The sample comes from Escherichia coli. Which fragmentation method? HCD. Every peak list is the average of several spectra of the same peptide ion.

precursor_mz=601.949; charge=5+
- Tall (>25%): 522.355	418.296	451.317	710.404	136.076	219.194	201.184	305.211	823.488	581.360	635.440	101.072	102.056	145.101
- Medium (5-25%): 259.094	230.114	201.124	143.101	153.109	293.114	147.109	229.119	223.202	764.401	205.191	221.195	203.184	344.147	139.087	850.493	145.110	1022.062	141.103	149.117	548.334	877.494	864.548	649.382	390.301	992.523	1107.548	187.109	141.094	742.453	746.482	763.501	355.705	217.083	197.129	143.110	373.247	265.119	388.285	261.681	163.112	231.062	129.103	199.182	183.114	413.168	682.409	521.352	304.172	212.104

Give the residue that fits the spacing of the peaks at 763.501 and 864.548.
The residue matching the gap of 101.047 is threonine (T), residue mass 101.048.

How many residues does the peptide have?
Number of residues: 18.

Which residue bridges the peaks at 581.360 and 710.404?
A residue mass of 129.043, that of glutamate (E), matches the observed gap of 129.044.

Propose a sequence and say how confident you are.
[iTRAQ8plex]-IYELLDK[iTRAQ8plex]TDIDDVTQLAK[iTRAQ8plex]
Match probability: 99%

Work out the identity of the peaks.
y1 451.317, y2 522.355, y2^2 261.681, y3 635.440, y4 763.501, y5 864.548, b1 418.296, b2 581.360, b3 710.404, b4 823.488, b7^2 742.453, b9^2 850.493, b12^2 1022.062, a1 390.301, a3 682.409, internal-VT-18 183.114, internal-VT 201.124, internal-TQ-18 212.104, internal-TD 217.083, internal-LD 229.119, internal-TQ 230.114, internal-DD 231.062, internal-YE-28 265.119, internal-YE 293.114, internal-DID 344.147, internal-DK[iTRAQ8plex] 548.334, internal-DK[iTRAQ8plex]T 649.382, internal-DK[iTRAQ8plex]TD 764.401, immonium Q 101.072, immonium E 102.056, immonium Y 136.076, intact tag 305.211

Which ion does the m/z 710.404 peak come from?
m/z 710.404 is due to b3, that is, the first 3 residues (IYE), charge 1+.